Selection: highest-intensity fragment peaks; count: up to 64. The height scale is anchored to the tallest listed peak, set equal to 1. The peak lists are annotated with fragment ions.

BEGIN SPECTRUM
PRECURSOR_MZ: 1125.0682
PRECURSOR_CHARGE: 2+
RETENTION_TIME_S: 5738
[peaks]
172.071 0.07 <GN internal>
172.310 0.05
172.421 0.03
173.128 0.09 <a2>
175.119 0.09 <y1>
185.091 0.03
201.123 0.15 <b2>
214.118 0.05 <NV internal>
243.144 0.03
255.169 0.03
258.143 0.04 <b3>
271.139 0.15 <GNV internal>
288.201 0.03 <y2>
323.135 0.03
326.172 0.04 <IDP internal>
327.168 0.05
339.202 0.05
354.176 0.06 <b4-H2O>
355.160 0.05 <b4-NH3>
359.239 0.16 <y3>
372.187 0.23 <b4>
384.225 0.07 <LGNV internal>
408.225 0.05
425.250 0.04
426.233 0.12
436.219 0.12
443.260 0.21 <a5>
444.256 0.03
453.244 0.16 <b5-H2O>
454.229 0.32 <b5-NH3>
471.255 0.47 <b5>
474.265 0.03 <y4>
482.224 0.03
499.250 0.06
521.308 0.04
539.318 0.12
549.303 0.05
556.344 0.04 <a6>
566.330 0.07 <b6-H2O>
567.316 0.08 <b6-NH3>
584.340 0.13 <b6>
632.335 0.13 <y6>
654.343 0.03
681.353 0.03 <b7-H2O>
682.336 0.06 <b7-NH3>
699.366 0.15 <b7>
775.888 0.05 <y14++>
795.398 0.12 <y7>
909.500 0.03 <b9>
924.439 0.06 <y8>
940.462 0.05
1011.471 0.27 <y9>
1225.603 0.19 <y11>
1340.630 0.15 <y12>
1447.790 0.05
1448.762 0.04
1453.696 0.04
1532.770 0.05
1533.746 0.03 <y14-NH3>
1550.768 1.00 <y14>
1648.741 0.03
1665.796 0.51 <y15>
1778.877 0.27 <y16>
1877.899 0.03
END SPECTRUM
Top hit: SLGNVIDPLDTISEYGTDALR
Match confidence: 0.99
Close rivals: none
PTMs: none
Monoisotopic mass: 2248.1223 Da
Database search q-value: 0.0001
Source protein: valine--tRNA ligase (AXG93_723s1110, A0A176VBH3)
Protein positions: 648-668
Neutral mass: 2248.122 Da

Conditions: Organism: Marchantia polymorpha. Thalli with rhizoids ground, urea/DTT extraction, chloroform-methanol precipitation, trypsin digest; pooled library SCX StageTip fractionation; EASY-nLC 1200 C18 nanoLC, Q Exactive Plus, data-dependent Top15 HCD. enzyme=trypsin. Fragmentation was carried out by HCD, with Q Exactive Plus as the instrument.